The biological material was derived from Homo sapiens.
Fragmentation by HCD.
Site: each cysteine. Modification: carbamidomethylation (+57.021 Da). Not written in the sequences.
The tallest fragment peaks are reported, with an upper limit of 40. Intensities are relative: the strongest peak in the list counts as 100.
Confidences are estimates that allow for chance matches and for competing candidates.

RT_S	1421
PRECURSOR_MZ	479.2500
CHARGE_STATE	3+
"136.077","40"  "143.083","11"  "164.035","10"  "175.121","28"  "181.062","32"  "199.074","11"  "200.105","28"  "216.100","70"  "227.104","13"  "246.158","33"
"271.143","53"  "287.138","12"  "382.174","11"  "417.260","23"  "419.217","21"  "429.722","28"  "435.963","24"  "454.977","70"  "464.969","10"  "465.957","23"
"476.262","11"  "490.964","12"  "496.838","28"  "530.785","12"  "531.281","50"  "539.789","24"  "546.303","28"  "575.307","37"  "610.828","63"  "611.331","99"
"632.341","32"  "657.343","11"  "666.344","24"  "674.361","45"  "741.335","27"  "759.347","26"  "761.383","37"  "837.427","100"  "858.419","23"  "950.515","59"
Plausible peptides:
* SQAAQLYQENKR 99%
Modifications: none
Theoretical neutral mass: 1434.7215 Da
Precursor error: +4.6 ppm
Intensity explained: 58%
Residues whose order the peaks leave open: S1-Q2, N10-K11
Ion assignments:
- 136.077: imm(Y)
- 143.083: internal AA
- 175.121: y(1)
- 199.074: b(2)-17
- 200.105: internal QA
- 216.100: b(2)
- 271.143: internal QAA
- 287.138: b(3)
- 417.260: y(3)
- 419.217: y(6)(2+)
- 530.785: y(8)-18(2+)
- 531.281: y(8)-17(2+)
- 539.789: y(8)(2+)
- 546.303: y(4)
- 575.307: y(9)(2+)
- 610.828: y(10)(2+)
- 657.343: y(5)-17
- 666.344: y(11)-17(2+)
- 674.361: y(5)
- 837.427: y(6)
- 950.515: y(7)